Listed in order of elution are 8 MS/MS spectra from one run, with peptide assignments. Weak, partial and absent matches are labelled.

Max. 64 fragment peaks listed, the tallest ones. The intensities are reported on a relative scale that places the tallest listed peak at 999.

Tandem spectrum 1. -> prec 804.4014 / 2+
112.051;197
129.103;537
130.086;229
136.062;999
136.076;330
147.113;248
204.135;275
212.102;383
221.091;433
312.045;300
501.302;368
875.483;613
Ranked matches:
1) YGSDPNVSTVSPTVGK 0.90
Mods: none; Explained intensity: 70%; From protein: Protein translocase subunit SecDF (secDF, O32047); Organism: Bacillus subtilis; Neutral mass: 1606.788 Da; Order taken from the database: Y1-G2, S3-V7, S8-S11, P12-V14
What each peak is:
  875.483 y_9+
  129.103 y_1-H2O+
  221.091 b_2+
  212.102 PN internal
  501.302 y_5+
  136.076 Y immonium
  204.135 y_2+
  147.113 y_1+
  130.086 y_1-NH3+

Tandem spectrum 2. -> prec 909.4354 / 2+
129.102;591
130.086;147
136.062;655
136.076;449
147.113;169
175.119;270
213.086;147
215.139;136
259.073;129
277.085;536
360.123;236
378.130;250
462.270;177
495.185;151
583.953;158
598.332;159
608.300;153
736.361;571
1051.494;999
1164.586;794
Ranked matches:
1) M(ox)ETYILSLDQGTTSSR 0.90
Mods: oxidation on M1; Explained intensity: 66%; From protein: Glycerol kinase (glpK, P18157); Organism: Bacillus subtilis; Neutral mass: 1816.856 Da; Order taken from the database: M1-E2, Y4-I5, S7-D9, G11-S15
What each peak is:
  1051.494 y_10+
  1164.586 y_11+
  736.361 y_7+
  277.085 b_2+
  136.076 Y immonium
  175.119 y_1+
  378.130 b_3+
  360.123 b_3-H2O+
  608.300 y_6+
  213.086 b_2-CH4SO+
  259.073 b_2-H2O+

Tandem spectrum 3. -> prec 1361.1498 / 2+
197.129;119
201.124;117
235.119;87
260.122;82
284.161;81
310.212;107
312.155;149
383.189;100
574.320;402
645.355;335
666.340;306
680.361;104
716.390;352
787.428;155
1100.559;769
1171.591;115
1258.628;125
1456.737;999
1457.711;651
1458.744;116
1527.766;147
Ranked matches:
1) DITAS(ph)PVLSETAPTSAPSEAAAANEIK 0.70
2) DIT(ph)ASPVLSETAPTSAPSEAAAANEIK 0.10
3) DITASPVLS(ph)ETAPTSAPSEAAAANEIK 0.10
From protein: PTS system mannose-specific EIIBCA component (manP, O31645); Organism: Bacillus subtilis; Neutral mass: 2720.285 Da
What each peak is (first sequence):
  1456.737 y_15+
  1100.559 y_11+
  574.320 y_5+
  716.390 y_7+
  645.355 y_6+
  666.340 b_7-H3PO4+
  787.428 y_8+
  312.155 b_3-H2O+
  1527.766 y_16+
  1258.628 y_13+
  197.129 PV internal
  201.124 a_2+
  1171.591 y_12+
  310.212 PVL internal
  383.189 b_4-H2O+
  260.122 TSA internal

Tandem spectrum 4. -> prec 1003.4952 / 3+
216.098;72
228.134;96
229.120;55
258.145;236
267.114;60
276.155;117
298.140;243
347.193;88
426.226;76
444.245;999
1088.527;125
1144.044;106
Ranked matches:
1) AGLNTANGHVTYEAVARDLGYEYVPAEK 0.60
Neutral mass: 3007.464 Da
What each peak is:
  444.245 y_4+
  298.140 PAE internal
  258.145 y_2-H2O+
  276.155 y_2+
  228.134 LN internal
  347.193 y_3+
  216.098 NT internal
  229.120 DL internal

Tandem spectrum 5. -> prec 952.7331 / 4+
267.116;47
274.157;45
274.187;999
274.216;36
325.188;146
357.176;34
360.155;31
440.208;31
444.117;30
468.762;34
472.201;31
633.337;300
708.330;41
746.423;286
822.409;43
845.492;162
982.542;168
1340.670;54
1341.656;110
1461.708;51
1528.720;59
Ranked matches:
1) KQPVQYFWWSRYDLQTEVLNEDHVLPFDVR 0.60
Neutral mass: 3806.903 Da
What each peak is:
  274.187 y_2+
  633.337 y_5+
  746.423 y_6+
  982.542 y_8+
  845.492 y_7+
  325.188 QPV internal
  1340.670 y_11+
  357.176 DLQ internal
  360.155 PFD internal

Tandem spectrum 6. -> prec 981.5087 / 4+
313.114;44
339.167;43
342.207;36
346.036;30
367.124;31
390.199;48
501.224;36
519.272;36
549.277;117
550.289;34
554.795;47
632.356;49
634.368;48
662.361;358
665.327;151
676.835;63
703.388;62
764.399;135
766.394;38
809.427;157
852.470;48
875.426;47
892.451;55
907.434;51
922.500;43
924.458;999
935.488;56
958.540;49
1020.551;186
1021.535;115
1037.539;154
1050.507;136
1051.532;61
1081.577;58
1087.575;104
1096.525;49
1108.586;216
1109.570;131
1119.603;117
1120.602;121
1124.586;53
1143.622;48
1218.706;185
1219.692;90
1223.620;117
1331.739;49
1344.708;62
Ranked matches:
1) RYASALFDIANESAQLNQVEEELIVVKQVFQNEK 0.90
Mods: none; Explained intensity: 65%; From protein: ATP synthase subunit delta (atpH, P37811); Organism: Bacillus subtilis; Neutral mass: 3922.006 Da; Order taken from the database: R1-A5, N11-Q15, L16-V25, F30-Q31, N32-K34
What each peak is:
  924.458 b_8+
  662.361 b_6+
  1108.586 b_10+
  1020.551 y_8+
  809.427 b_7+
  1037.539 b_9+
  665.327 y_5+
  764.399 y_6+
  1120.602 y_9+ M+1
  549.277 b_5+
  1119.603 y_9+
  1021.535 y_17-NH3++
  892.451 y_7+
  907.434 b_8-NH3+
  390.199 y_3+
  634.368 a_6+
  1143.622 y_19++
  554.795 b_10++
  875.426 y_7-NH3+
  501.224 y_4-NH3+
  519.272 b_9++

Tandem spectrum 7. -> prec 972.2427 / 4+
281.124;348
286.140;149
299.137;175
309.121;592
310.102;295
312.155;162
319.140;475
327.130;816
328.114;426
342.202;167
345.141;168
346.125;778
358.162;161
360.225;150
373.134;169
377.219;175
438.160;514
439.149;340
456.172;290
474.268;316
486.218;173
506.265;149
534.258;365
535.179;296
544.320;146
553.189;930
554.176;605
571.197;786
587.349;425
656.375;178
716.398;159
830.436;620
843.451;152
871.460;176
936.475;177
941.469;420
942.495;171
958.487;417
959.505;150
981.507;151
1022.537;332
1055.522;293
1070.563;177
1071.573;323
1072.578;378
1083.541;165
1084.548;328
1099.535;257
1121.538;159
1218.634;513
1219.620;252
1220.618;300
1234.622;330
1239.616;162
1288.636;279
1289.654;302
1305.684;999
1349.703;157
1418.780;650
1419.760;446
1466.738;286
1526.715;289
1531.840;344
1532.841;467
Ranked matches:
1) ENTEDIYAGIEYAKGSEEVQKLISFLQNELNVNK 0.90
Mods: none; Explained intensity: 47%; From protein: Isocitrate dehydrogenase [NADP] (icd, P39126); Organism: Bacillus subtilis; Neutral mass: 3884.942 Da; Order taken from the database: E1-T3, E4-K21, V32-K34
What each peak is:
  1305.684 y_11+
  327.130 b_3-H2O+
  571.197 b_5-H2O+
  346.125 TED internal
  1418.780 y_12+
  830.436 y_7+
  1218.634 y_10+
  1532.841 y_13+ M+1
  328.114 b_3-NH3+
  587.349 y_5+
  941.469 y_8-NH3+
  958.487 y_8+
  1072.578 y_9+ M+1
  1531.840 y_13+
  1071.573 y_9+
  474.268 y_4+
  456.172 b_4-H2O+
  1288.636 y_11-NH3+
  486.218 EEVQ internal
  345.141 b_3+
  358.162 EDI internal
  716.398 y_6+
  360.225 y_3+

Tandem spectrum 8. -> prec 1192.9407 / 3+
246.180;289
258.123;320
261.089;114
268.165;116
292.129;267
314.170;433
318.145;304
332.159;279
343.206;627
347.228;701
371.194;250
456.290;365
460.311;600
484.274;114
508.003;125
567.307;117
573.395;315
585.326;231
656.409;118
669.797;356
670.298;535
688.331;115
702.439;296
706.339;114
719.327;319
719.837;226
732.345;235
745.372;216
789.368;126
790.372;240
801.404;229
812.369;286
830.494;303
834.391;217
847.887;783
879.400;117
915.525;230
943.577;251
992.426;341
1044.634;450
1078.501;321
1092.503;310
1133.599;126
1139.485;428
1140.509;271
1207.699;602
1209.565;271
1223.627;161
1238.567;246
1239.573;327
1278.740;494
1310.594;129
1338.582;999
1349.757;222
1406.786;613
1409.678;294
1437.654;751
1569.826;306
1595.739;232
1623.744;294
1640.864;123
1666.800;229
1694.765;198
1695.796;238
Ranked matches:
1) AQFGGQRFGEMEVWALEAYGAAYTLQEILTVK 0.90
Mods: none; Explained intensity: 65%; From protein: DNA-directed RNA polymerase subunit beta (rpoB, P37870); Organism: Bacillus subtilis; Neutral mass: 3575.800 Da; Order taken from the database: A1-R7, F8-E10, M11-E12, L16-E17, V31-K32
What each peak is:
  1338.582 b_12+
  847.887 b_15++
  1437.654 b_13+
  347.228 y_3+
  343.206 y_6-NH3++
  1406.786 y_13+
  1207.699 y_10+
  460.311 y_4+
  670.298 b_12++ M+1
  1278.740 y_11+
  1044.634 y_9+
  314.170 ALE internal
  669.797 b_12++
  1078.501 b_10+
  258.123 WA internal
  719.327 b_13++
  573.395 y_5+
  1569.826 y_14+
  830.494 y_7+
  702.439 y_6+
  1623.744 b_14+
  246.180 y_2+
  812.369 b_14++
  292.129 AYG internal
  943.577 y_8+
  1595.739 a_14+
  1349.757 y_12+
  745.372 b_7+
  1694.765 b_15+
  1310.594 a_12+
  1640.864 y_15+
  484.274 LQEI internal
  261.089 EM internal

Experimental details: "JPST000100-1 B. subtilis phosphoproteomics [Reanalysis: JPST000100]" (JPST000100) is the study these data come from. The sample material stems from Bacillus subtilis. Sample details: extract: phosphopeptide enrichment. The peptides come from proteins digested with trypsin. What were the spectra measured on? TripleTOF 5600.